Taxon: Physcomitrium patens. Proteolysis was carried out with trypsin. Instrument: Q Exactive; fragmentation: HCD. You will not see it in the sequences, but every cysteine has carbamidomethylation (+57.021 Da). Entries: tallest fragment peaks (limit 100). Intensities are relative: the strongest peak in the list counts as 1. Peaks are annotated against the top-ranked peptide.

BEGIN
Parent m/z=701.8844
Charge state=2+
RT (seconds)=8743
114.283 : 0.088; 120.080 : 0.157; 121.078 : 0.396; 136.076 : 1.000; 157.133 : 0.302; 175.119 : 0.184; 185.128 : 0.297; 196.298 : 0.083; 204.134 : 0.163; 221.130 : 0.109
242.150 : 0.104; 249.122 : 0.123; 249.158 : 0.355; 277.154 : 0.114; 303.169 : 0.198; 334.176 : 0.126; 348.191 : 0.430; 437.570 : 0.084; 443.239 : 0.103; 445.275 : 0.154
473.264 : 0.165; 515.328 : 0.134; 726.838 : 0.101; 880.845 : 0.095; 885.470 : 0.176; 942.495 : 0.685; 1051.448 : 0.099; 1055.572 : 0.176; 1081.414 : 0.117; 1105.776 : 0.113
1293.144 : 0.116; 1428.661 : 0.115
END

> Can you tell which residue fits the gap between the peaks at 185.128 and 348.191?
It works out to 163.063, which fits tyrosine (Y) (residue mass 163.063).

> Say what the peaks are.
[(136.08, "imm Y"), (942.50, "y9"), (348.19, "b3"), (249.16, "IY-CO internal"), (157.13, "a2"), (185.13, "b2"), (1055.57, "y10"), (885.47, "y8"), (204.13, "y2"), (445.28, "y4"), (334.18, "YLG internal"), (277.15, "IY internal"), (242.15, "IQ internal"), (443.24, "y8(2+)")]

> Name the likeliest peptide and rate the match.
AIYLGPDDIQLGK
Estimated probability: 99%
Also possible: none

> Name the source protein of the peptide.
ornithine carbamoyltransferase (A0A7I4EKS7), residues 350 to 362 (shared; other genes: 1).

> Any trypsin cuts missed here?
No, none.

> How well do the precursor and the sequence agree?
Error in ppm: +2.8 (calculated m/z 701.8825).

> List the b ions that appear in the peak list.
b2 and b3.